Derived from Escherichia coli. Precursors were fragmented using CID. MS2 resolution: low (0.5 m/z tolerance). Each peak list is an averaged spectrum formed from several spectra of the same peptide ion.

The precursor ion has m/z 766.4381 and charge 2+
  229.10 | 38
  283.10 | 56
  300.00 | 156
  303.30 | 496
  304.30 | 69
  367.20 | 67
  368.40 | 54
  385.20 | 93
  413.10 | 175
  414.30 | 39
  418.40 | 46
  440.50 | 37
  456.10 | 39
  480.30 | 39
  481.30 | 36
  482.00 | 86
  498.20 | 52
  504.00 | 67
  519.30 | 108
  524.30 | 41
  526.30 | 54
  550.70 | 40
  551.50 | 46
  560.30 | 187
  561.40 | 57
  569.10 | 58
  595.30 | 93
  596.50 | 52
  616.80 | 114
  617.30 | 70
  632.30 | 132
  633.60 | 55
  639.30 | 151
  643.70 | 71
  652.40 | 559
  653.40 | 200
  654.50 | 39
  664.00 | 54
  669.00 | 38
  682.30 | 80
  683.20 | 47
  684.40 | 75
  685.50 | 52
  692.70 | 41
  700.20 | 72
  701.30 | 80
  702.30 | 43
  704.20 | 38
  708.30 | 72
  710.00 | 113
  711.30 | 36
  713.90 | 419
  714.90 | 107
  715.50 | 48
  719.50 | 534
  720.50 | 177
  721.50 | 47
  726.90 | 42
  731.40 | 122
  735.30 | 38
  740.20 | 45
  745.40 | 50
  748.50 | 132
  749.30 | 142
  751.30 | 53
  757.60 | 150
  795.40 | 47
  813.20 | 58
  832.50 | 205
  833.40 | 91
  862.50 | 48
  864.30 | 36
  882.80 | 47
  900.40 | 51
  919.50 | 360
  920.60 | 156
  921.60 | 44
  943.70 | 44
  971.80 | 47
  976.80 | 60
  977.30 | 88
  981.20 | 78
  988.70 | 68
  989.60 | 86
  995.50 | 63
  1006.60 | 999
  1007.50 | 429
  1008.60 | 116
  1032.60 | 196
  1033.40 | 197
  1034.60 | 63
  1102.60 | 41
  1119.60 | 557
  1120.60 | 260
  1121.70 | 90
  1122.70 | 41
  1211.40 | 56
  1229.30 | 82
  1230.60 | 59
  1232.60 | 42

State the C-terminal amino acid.
Arginine [R].

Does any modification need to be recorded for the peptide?
Nope.

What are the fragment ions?
229.10 b2, 300.00 b3, 303.30 y2, 385.20 a4, 413.10 b4, 414.30 b4 M+1, 418.40 y3, 519.30 y4, 526.30 b5, 560.30 y10^2, 595.30 b6-H2O, 616.80 y11^2, 632.30 y5, 652.40 y12^2, 682.30 b7-H2O, 683.20 b7-H2O M+1, 710.00 y13^2, 719.50 y6, 720.50 y6 M+1, 757.60 precursor-H2O^2, 795.40 b8-H2O, 832.50 y7, 833.40 y7 M+1, 900.40 b9, 919.50 y8, 920.60 y8 M+1, 989.60 y9-NH3, 995.50 b10-H2O, 1006.60 y9, 1007.50 y9 M+1, 1102.60 y10-NH3, 1119.60 y10, 1120.60 y10 M+1, 1232.60 y11

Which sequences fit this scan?
IDAIISSLSITDKR (0.99)

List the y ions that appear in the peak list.
y2, y3, y4, y5, y6, y7, y8, y9, y10, y11, y12 and y13.

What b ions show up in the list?
b2, b3, b4, b5 and b9.